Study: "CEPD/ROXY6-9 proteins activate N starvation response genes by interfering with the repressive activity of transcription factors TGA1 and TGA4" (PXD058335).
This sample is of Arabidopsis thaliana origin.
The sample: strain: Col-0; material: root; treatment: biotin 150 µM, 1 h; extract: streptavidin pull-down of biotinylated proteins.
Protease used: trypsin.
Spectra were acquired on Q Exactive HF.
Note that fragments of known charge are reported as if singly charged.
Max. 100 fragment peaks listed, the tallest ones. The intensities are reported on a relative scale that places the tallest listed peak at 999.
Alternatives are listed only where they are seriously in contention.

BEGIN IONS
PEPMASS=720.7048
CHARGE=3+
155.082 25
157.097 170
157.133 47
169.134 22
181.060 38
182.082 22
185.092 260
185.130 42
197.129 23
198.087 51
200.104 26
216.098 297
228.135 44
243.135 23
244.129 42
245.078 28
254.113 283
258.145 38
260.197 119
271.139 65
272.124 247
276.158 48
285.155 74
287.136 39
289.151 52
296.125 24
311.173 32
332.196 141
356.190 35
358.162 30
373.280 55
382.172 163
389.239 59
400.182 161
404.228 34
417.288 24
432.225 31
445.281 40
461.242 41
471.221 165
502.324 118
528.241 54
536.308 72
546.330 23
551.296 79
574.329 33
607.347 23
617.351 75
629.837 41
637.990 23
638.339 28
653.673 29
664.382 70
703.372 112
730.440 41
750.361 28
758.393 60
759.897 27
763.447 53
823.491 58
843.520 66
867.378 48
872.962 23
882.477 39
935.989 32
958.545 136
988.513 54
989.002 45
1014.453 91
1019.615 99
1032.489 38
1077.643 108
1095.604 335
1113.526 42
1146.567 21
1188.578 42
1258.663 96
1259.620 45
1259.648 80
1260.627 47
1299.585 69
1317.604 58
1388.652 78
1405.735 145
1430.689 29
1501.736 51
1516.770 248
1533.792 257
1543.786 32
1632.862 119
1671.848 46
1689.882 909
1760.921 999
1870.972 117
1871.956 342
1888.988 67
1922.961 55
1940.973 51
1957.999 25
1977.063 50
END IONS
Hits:
1) (+27.99)-GVSQAGVQFYHDLIDELIK - 90%
Modified residues: formylation on the N-terminus | Bond coverage: 16 of 18 | Observed mass: 2159.093 Da | Residues whose order the peaks leave open: G1-V2, I18-K19
What each peak is: 157.097 (a2), 185.092 (b2), 198.087 (internal SQ-18), 200.104 (internal QA), 216.098 (internal SQ), 228.135 (internal VQ), 243.135 (internal EL), 244.129 (a3), 245.078 (internal DE), 254.113 (b3-18), 260.197 (y2), 272.124 (b3), 285.155 (internal GVQ), 287.136 (internal SQA), 356.190 (internal QAGV), 358.162 (internal IDE), 373.280 (y3), 382.172 (b4-18), 400.182 (b4), 432.225 (internal GVQF), 471.221 (b5), 502.324 (y4), 528.241 (b6), 617.351 (y5), 629.837 (y10^2), 703.372 (y11^2), 730.440 (y6), 758.393 (y12-18^2), 843.520 (y7), 935.989 (y16-18^2), 958.545 (y8), 988.513 (y17^2), 1095.604 (y9), 1258.663 (y10), 1299.585 (b12-18), 1405.735 (y11), 1516.770 (y12-17), 1533.792 (y12), 1632.862 (y13), 1689.882 (y14), 1760.921 (y15), 1870.972 (y16-18), 1871.956 (y16-17), 1888.988 (y16), 1957.999 (y17-18)